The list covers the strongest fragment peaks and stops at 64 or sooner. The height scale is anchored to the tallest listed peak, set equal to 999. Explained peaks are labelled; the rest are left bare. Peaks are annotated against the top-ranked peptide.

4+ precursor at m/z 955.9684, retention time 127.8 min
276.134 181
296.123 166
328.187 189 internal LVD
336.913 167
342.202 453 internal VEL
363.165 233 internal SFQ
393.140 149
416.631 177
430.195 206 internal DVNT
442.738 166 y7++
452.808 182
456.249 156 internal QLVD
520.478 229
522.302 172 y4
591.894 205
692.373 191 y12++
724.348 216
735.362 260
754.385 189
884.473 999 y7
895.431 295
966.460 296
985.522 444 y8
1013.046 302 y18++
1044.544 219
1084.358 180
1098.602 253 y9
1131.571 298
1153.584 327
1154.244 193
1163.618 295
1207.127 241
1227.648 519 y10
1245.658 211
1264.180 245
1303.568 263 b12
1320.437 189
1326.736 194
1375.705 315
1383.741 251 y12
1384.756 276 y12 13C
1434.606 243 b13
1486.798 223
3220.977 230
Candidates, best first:
1) SPFTADSHQNFAMSFQLVDVNTGVELTPHQTFVR [90%]
Modified residues: none | Formula: C170H254N46O53S | Calculated monoisotopic mass: 3819.8315 Da | Error: +3.4 ppm | Share of listed intensity explained: 47% | Bond coverage: 9 of 33 | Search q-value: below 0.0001 | From protein: Dolichyl-diphosphooligosaccharide--protein glycosyltransferase subunit 2 (rpn2, A0A8C4FDG4) | Residues: 411-444 | Taxon: Dicentrarchus labrax | Observed mass: 3819.844 Da | Stretches of unproven order: S1-A12, S14-Q16, L17-T22, G23-V24, P28-Q30, T31-R34

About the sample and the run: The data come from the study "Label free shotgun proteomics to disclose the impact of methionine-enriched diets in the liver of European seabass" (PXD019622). The analysed material came from Dicentrarchus labrax. The sample: material: liver; time: 85 days of feeding. Enzyme used for proteolysis: trypsin. These spectra were measured on Q Exactive.